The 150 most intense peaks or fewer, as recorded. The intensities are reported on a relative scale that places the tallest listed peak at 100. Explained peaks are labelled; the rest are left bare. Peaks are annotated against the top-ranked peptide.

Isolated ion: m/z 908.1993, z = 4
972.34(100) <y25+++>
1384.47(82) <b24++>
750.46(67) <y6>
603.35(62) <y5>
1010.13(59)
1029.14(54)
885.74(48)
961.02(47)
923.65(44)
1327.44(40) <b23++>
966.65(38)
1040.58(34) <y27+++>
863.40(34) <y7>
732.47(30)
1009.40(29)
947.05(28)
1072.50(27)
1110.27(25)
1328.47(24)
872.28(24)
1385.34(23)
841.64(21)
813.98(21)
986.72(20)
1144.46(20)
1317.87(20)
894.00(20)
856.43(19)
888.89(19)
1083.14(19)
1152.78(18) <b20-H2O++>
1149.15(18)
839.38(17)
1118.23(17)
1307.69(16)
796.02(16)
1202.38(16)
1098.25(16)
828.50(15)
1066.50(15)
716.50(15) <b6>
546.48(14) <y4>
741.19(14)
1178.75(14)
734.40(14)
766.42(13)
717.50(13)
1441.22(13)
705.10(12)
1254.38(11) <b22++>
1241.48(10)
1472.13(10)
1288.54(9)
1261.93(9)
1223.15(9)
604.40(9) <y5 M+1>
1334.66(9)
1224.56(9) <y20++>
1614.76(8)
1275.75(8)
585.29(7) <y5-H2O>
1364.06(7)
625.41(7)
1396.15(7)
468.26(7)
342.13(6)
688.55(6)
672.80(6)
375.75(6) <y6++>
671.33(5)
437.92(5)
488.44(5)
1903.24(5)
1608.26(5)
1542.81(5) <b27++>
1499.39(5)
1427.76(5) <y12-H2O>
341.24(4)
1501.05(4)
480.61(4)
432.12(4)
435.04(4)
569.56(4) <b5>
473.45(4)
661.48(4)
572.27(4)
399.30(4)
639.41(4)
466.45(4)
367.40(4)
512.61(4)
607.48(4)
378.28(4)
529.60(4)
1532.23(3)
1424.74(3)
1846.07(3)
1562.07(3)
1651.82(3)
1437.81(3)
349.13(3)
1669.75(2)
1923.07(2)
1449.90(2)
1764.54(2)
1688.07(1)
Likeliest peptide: VLWIGFPPTATQC(+57.02)NDEQ(+0.98)ILHNAM(+15.99)ILFGEIER, probability 20% / VLWIGFPPTATQC(+57.02)N(+0.98)DEQILHNAM(+15.99)ILFGEIER, probability 15% / VLWIGFPP(+15.99)TATQC(+57.02)N(+0.98)DEQILHNAMILFGEIER, probability 15% / VLWIGFPPTATQ(+0.98)C(+57.02)NDEQILHNAM(+15.99)ILFGEIER, probability 15%
The peaks do not settle the modification site.
Precursor neutral mass: 3628.768 Da

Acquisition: The sample was sourced from Arabidopsis thaliana. The protease used was trypsin. Which instrument? LTQ Orbitrap Velos. Fragment m/z values are accurate only to about 0.5.